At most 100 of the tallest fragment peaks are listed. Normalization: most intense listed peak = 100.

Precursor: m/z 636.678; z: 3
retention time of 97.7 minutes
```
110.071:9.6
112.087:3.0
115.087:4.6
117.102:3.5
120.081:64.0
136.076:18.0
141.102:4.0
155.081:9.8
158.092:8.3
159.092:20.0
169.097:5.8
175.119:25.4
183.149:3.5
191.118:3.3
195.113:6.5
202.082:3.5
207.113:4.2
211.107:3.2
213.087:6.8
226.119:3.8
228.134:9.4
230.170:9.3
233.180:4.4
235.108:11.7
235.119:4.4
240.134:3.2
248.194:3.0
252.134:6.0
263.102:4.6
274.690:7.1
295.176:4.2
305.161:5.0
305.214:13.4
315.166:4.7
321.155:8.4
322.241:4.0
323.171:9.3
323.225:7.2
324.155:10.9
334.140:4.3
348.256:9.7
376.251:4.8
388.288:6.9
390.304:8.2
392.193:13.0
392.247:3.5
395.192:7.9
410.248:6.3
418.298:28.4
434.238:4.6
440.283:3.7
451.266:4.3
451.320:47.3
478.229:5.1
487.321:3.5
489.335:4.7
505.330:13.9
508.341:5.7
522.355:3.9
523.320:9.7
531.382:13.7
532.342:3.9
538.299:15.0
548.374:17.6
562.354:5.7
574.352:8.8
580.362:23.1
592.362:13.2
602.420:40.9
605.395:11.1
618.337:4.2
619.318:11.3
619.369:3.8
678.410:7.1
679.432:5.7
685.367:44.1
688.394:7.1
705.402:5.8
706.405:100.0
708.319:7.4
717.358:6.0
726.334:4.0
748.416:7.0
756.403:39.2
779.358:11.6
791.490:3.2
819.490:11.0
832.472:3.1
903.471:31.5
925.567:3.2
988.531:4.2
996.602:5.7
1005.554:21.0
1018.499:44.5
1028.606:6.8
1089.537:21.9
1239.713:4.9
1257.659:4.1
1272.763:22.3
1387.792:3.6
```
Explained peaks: 175.119 is y1+; 451.266 is y3+; 538.299 is y4+; 685.367 is y5+; 756.403 is y6+; 903.471 is y7+; 1018.499 is y8+; 1089.537 is y9+; 418.298 is b1+; 505.330 is b2+; 592.362 is b3+; 706.405 is b4+; 819.490 is b5+; 1005.554 is b7+; 158.092 is y1-NH3+; 321.155 is y2-NH3+; 434.238 is y3-NH3+; 487.321 is b2-H2O+; 574.352 is b3-H2O+; 688.394 is b4-H2O+; 988.531 is b7-NH3+; 390.304 is a1+; 678.410 is a4+; 791.490 is a5+; 202.082 is SN internal; 207.113 is FS-CO internal; 228.134 is NL internal; 235.108 is FS internal; 263.102 is DF internal; 315.166 is SNL internal; 334.140 is ADF internal; 112.087 is imm R-NH3; 120.081 is imm F; 136.076 is imm Y; 305.214 is tag ion
Proposed sequence: (+304.21)-ISSNLADFAFSLYR, confident, 99%
Modified residues: a TMTpro tag on the N-terminus
Molecular formula: C82[13C]7H135N19[15N]2O25
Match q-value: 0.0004

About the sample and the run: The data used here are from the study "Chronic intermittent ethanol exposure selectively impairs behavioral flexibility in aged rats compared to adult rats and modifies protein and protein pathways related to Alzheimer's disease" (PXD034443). The sample comes from Rattus norvegicus. The sample: material: hippocampus; time: young adult (8 weeks old at start); tmt mix: ethanol gavage and water gavage rats; fraction: 18. Proteins were cut into peptides with trypsin. The mass spectrometer was Q Exactive HF.